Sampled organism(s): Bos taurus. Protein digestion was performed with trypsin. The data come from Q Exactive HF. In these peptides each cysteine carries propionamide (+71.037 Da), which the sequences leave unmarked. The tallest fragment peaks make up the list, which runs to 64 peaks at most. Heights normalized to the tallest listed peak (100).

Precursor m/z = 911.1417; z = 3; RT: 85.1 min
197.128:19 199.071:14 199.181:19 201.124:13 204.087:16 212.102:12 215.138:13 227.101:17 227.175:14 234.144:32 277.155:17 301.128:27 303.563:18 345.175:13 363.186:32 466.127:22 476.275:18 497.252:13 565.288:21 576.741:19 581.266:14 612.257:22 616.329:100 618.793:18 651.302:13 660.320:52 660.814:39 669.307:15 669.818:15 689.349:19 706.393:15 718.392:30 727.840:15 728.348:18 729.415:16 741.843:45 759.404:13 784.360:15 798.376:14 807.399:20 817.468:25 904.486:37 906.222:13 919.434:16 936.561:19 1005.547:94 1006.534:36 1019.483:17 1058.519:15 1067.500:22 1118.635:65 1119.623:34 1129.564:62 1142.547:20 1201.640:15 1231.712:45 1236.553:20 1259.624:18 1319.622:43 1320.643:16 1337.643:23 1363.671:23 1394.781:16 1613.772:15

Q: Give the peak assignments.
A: 197.128 -> int IT-H2O; 199.181 -> int LI-CO; 215.138 -> int IT; 227.175 -> int LI; 234.144 -> y2; 277.155 -> int YL; 345.175 -> y3-H2O; 363.186 -> y3; 476.275 -> y4; 618.793 -> b12++; 660.320 -> b13-H2O++; 660.814 -> b13-NH3++; 669.307 -> b13++; 706.393 -> b7; 718.392 -> y6; 741.843 -> b14-H2O++; 798.376 -> b15-H2O++; 807.399 -> b15++; 817.468 -> y7; 904.486 -> y8; 1005.547 -> y9; 1019.483 -> b10-NH3; 1118.635 -> y10; 1231.712 -> y11; 1319.622 -> b13-H2O; 1337.643 -> b13; 1394.781 -> y12; 1613.772 -> b15

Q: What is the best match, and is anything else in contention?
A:
* EAVVHGLNESEATYLITSVELLESK [very strong]